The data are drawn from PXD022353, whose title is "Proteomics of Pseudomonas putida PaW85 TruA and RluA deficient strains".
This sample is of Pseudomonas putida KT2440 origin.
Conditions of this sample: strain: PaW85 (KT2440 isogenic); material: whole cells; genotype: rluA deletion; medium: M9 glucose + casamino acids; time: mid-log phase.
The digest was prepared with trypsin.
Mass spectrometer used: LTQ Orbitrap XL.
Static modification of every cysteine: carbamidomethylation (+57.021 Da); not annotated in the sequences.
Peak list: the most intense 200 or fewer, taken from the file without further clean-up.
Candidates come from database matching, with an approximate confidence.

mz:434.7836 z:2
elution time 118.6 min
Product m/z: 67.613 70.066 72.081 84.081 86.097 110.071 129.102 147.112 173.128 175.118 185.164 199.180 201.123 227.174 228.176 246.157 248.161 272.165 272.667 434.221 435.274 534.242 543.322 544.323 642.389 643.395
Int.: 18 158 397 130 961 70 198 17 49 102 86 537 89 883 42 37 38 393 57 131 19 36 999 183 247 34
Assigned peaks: y_1 +R = 175.12; y_2 +A = 246.16; y_5 +PLS = 543.32; y_5++ = 272.17; y_6 +V = 642.39; b_2 +LL = 227.17; a_2 = 199.18; int. LS-CO = 173.13; int. LS = 201.12; P immonium = 70.07; V immonium = 72.08; L/I immonium = 86.10; b_2 iso1 = 228.18; y_5++ iso1 = 272.67; y_5 iso1 = 544.32; y_6 iso1 = 643.40
ID: LLVPLSAR (confidence 90%)
Modifications: none
Chemical formula: C40H73N11O10
Precursor mass error: -1.8 ppm
Cleavages seen: 4 of 7
From protein: UDP-N-acetylglucosamine--N-acetylmuramyl-(pentapeptide) pyrophosphoryl-undecaprenol N-acetylglucosamine transferase (murG, Q88N76)
Protein positions: 136-143
Observed mass: 867.553 Da
Order taken from the database: P4-S6